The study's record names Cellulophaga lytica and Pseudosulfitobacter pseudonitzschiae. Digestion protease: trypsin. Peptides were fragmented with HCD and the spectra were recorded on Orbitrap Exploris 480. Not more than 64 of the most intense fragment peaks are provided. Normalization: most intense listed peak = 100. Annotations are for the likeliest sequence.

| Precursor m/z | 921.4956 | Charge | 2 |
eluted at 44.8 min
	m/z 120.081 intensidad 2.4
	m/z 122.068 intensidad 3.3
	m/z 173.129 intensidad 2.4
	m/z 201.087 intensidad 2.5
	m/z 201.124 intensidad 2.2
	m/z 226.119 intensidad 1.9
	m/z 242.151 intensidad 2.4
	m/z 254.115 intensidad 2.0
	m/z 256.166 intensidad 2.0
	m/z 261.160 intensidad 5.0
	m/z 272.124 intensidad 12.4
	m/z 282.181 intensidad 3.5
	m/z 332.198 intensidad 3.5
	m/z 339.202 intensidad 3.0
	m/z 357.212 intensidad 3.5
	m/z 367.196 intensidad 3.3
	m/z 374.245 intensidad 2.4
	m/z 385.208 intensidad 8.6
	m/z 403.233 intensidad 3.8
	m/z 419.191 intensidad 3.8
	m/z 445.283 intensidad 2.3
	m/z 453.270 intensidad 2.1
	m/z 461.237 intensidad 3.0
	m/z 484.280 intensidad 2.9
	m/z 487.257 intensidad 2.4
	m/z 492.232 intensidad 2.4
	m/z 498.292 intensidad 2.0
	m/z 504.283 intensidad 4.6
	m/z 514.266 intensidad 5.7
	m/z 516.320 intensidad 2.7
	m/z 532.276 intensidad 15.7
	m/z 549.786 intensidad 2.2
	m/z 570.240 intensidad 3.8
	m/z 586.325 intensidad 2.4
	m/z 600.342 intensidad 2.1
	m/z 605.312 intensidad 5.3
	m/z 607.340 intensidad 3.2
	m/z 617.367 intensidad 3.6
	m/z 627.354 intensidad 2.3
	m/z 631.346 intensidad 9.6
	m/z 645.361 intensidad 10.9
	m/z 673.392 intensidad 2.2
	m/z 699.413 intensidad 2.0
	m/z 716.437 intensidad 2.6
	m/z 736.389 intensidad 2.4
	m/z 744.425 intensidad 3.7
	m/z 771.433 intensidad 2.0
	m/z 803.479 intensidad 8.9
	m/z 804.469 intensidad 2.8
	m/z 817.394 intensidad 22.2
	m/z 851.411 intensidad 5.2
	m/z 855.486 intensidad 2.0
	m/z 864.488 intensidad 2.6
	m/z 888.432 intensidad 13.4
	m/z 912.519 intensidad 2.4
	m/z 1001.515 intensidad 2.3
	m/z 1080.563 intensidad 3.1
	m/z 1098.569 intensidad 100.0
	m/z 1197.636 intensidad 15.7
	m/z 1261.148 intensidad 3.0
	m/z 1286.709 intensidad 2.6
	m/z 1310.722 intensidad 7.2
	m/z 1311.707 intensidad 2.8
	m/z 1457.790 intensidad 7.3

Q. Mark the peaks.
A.
492.232,y4+
605.312,y5+
817.394,y7+
888.432,y8+
1001.515,y9+
1098.569,y10+
549.786,y10++
1197.636,y11+
1310.722,y12+
1457.790,y13+
201.087,b2+
272.124,b3+
385.208,b4+
532.276,b5+
645.361,b6+
744.425,b7+
1080.563,y10-H2O+
254.115,b3-H2O+
367.196,b4-H2O+
514.266,b5-H2O+
627.354,b6-H2O+
357.212,a4+
504.283,a5+
617.367,a6+
716.437,a7+
256.166,internal-AAI
261.160,internal-IF
282.181,internal-PIA
332.198,internal-AIF
374.245,internal-IFL
403.233,internal-AAIF
445.283,internal-AIFL
570.240,internal-PDIED
120.081,immonium F

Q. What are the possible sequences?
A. {"EAAIFLVPIAPDIEDTK": 0.90}

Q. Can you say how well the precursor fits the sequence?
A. By calculation the m/z is 921.4984, which means an error of -3.0 ppm.

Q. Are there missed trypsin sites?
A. Zero missed sites.

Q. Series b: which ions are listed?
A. b2, b3, b4, b5, b6 and b7.